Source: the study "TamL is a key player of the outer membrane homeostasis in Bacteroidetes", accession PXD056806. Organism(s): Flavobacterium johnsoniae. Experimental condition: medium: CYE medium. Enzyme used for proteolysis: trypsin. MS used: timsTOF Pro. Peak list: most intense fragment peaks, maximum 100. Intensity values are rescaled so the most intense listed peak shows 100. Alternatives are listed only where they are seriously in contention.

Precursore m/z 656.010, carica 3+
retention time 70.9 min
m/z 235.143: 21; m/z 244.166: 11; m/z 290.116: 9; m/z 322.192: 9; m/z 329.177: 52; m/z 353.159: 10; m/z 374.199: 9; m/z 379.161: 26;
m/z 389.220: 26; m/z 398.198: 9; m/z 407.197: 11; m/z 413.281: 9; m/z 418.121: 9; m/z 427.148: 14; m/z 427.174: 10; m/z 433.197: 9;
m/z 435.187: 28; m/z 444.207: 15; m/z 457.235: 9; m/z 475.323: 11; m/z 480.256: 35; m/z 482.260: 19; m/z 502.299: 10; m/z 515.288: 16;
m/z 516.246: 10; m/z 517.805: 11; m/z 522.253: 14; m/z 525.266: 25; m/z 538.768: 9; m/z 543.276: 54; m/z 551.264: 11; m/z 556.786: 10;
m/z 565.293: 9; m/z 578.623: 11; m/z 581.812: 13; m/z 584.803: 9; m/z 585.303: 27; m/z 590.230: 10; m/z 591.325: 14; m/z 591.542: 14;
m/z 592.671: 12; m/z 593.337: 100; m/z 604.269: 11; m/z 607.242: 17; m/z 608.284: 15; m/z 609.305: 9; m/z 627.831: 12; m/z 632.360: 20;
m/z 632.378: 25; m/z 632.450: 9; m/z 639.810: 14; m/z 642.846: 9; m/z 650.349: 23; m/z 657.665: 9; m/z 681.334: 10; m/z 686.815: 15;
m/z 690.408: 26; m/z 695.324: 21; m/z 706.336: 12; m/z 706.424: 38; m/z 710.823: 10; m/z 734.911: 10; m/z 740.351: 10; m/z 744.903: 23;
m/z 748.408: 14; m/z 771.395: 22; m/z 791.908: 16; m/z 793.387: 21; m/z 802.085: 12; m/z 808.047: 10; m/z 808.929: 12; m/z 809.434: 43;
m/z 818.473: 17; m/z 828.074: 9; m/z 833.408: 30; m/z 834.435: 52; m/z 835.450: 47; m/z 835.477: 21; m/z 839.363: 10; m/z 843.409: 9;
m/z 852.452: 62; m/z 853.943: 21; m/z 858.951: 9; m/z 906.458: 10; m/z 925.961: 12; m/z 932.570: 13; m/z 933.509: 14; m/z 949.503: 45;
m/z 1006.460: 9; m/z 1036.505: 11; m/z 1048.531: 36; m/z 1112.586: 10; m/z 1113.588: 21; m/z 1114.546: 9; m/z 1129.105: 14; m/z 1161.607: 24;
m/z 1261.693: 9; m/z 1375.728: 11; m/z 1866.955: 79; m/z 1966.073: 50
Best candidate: VYSGAIDVIDVSDPYKPK
Match confidence: 99%
Other candidates: none in contention
Mods: none; Molecular formula: C90H140N20O29; Explained intensity: 25%; Cleavages seen: 14 of 17; Source protein: Uncharacterized conserved protein (SAMN05444388_11022, A0A1M5SJA8); Residues: 115-132; Organism: Flavobacterium johnsoniae; Termini: one end was not made by the enzyme; Order not shown by the fragments: P14-K16, P17-K18
Fragment assignments: 235.143 a2, 244.166 y2, 374.199 y6^2, 379.161 internal YSGA, 389.220 internal PYK, 407.197 b4, 516.246 y9-17^2, 591.325 b6, 632.378 y5, 706.336 b7, 744.903 y13^2, 808.929 y15^2, 834.435 y7, 852.452 y16^2, 933.509 y8, 1048.531 y9, 1161.607 y10, 1375.728 y12, 1866.955 y17